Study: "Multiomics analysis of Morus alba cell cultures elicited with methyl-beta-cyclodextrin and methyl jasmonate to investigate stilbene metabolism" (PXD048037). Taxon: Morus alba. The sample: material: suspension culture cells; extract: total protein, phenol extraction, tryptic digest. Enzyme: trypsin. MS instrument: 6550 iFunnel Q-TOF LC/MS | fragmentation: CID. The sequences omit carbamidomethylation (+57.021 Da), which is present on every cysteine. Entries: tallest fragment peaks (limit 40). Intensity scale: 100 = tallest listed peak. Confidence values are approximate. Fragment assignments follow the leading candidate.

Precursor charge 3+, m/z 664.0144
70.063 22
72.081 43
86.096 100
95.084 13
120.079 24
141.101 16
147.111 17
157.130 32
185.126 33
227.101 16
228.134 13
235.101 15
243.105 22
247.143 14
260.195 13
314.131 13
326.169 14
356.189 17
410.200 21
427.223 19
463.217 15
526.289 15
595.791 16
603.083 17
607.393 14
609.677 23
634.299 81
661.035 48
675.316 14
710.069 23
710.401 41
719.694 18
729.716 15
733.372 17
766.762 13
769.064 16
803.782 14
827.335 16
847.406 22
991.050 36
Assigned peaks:
147.111 → y1
634.299 → y6
733.372 → y7
847.406 → y8
185.126 → b2
710.401 → b7
157.130 → a2
227.101 → internal PE
314.131 → internal SPE
326.169 → internal PEV
70.063 → immonium P
72.081 → immonium V
86.096 → immonium L/I
120.079 → immonium F
Best hit: ALSPEVLQASFNVGSDVEK
Estimated confidence: 90%
Matched intensity: 50%; Backbone bonds with an ion: 6 of 18; Protein match: 11S seed storage protein (L484_010853, W9SME0); Measured neutral mass: 1989.021 Da